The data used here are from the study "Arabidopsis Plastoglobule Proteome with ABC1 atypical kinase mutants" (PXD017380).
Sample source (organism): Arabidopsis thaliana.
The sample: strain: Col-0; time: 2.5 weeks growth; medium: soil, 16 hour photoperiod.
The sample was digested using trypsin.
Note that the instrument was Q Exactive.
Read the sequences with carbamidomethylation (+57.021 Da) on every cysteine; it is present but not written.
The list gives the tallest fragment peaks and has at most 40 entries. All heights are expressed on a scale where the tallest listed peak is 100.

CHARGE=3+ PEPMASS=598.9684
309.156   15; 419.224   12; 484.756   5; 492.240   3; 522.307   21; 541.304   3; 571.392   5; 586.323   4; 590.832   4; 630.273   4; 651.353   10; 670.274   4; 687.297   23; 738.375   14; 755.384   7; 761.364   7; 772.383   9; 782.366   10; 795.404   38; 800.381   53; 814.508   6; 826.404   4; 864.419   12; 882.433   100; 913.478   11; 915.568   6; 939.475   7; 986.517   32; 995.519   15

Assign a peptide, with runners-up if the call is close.
KEENEGLISGSEYIAR
Probability: 0.99

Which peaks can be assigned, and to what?
882.43 is y8; 800.38 is b7; 795.40 is y7; 687.30 is b6; 522.31 is y4; 995.52 is y9; 738.38 is y6; 864.42 is y8-H2O; 913.48 is b8; 651.35 is y5; 782.37 is b7-H2O; 772.38 is a7; 670.27 is b6-NH3; 630.27 is b5; 492.24 is b9-NH3²⁺